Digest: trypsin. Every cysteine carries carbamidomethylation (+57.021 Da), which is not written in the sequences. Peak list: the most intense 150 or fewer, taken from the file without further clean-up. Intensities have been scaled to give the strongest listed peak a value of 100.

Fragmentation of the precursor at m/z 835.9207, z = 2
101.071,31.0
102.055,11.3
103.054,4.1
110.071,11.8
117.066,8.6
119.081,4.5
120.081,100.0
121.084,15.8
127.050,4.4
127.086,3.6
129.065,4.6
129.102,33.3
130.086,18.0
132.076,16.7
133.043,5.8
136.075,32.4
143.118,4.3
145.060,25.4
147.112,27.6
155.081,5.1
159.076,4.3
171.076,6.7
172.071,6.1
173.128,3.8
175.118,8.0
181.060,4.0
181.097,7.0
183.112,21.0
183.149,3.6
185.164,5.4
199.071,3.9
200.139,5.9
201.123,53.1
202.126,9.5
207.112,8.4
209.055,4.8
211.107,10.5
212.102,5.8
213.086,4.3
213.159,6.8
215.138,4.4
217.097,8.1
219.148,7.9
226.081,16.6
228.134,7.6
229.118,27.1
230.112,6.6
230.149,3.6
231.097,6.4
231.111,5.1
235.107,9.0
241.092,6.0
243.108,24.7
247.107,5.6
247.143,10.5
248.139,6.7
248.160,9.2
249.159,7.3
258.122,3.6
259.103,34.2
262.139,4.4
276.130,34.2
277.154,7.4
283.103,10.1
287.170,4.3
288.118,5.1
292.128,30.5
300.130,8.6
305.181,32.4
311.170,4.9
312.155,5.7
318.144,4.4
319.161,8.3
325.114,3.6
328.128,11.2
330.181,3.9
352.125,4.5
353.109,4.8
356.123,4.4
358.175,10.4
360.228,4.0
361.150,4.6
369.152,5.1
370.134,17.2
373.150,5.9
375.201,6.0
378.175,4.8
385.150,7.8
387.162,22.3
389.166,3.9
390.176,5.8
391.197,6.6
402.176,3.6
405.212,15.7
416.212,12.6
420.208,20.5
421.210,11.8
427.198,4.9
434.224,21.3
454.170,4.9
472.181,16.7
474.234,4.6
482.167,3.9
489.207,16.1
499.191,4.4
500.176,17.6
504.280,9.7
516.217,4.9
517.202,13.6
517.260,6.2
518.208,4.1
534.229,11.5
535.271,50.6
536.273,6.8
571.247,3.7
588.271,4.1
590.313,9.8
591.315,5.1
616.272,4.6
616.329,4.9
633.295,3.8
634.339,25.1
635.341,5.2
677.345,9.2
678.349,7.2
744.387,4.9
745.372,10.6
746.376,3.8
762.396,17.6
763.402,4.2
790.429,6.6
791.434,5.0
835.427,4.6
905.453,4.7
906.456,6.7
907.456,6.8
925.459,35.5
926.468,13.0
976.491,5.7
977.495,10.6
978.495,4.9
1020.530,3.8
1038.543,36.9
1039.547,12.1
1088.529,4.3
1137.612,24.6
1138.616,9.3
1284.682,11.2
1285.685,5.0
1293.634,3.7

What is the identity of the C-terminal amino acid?
K, that is, lysine.

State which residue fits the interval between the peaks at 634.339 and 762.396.
The spacing comes out at 128.057. That corresponds to glutamine (Q), residue mass 128.059.

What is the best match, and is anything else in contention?
1. SGNQFVLYQVTEGTK (confident, 99%)

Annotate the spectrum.
147.112 y1; 248.160 y2; 305.181 y3; 434.224 y4; 535.271 y5; 634.339 y6; 762.396 y7; 925.459 y8; 1038.543 y9; 1137.612 y10; 1284.682 y11; 145.060 b2; 259.103 b3; 387.162 b4; 534.229 b5; 633.295 b6; 129.102 y1-H2O; 130.086 y1-NH3; 230.149 y2-H2O; 287.170 y3-H2O; 416.212 y4-H2O; 517.260 y5-H2O; 616.329 y6-H2O; 744.387 y7-H2O; 745.372 y7-NH3; 907.456 y8-H2O; 1020.530 y9-H2O; 127.050 b2-H2O; 241.092 b3-H2O; 369.152 b4-H2O; 370.134 b4-NH3; 516.217 b5-H2O; 517.202 b5-NH3; 616.272 b6-NH3; 117.066 a2; 231.111 a3; 159.076 int. GT; 172.071 int. GN; 173.128 int. VT-CO; 183.112 int. VT-H2O; 185.164 int. VL-CO; 200.139 int. QV-CO; 201.123 int. VT; 213.086 int. TE-H2O; 213.159 int. VL; 219.148 int. FV-CO; 228.134 int. QV; 231.097 int. TE; 243.108 int. NQ; 247.143 int. FV; 249.159 int. LY-CO; 277.154 int. LY; 288.118 int. TEG; 292.128 int. YQ; 300.130 int. GNQ; 360.228 int. FVL; 375.201 int. QFV; 389.166 int. TEGT; 390.176 int. NQF; 391.197 int. YQV; 405.212 int. LYQ; 504.280 int. VLYQ; 101.071 imm Q; 102.055 imm E; 120.081 imm F; 136.075 imm Y; 121.084 imm F+i; 202.126 int. VT+i; 518.208 b5-NH3+i; 536.273 y5+i; 635.341 y6+i; 746.376 y7-NH3+i; 763.402 y7+i; 926.468 y8+i; 1039.547 y9+i; 1138.616 y10+i; 1285.685 y11+i